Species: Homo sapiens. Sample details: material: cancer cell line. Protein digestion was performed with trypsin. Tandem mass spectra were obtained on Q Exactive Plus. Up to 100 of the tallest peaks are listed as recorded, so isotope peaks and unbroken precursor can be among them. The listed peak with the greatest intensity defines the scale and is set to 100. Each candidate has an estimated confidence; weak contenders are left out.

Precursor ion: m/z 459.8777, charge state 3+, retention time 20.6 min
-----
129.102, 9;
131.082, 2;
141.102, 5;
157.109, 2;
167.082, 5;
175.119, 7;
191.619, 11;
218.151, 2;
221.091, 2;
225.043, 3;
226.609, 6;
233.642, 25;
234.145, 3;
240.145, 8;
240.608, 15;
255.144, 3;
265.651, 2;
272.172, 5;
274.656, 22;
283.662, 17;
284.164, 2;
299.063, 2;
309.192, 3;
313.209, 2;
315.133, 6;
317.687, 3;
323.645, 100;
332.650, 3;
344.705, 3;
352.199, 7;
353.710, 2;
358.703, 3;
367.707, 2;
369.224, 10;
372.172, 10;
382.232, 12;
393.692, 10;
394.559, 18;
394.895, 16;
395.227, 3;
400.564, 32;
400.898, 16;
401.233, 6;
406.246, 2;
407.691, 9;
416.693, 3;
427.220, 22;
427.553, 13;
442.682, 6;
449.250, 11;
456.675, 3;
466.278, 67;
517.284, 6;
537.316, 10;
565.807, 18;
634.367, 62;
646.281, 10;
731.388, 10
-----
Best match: RRS[Phospho]PS[Phospho]PAPPPR
Confidence: firm, 99%
PTMs: phosphorylation on S3 and phosphorylation on S5
Precursor error: -0.2 ppm
From protein: Serine/arginine repetitive matrix protein 1 (SRRM1, Q8IYB3)
Organism: Homo sapiens
Neutral mass: 1376.611 Da
Fragment annotation: b2++ at 157.109 | y1 at 175.119 | b3-H3PO4++ at 191.619 | y4++ at 233.642 | y4++ M+1 at 234.145 | b4-H3PO4++ at 240.145 | b3++ at 240.608 | y2-NH3 at 255.144 | y2 at 272.172 | b2 at 313.209 | y6++ at 317.687 | b5-H3PO4++ at 323.645 | y3-NH3 at 352.199 | y3 at 369.224 | b6-H3PO4++ at 372.172 | b3-H3PO4 at 382.232 | b7-H3PO4++ at 407.691 | p-H3PO4+++ at 427.220 | p-H3PO4+++ M+1 at 427.553 | y4-NH3 at 449.250 | b7++ at 456.675 | y4 at 466.278 | y5 at 537.316 | y6 at 634.367 | b5-H3PO4 at 646.281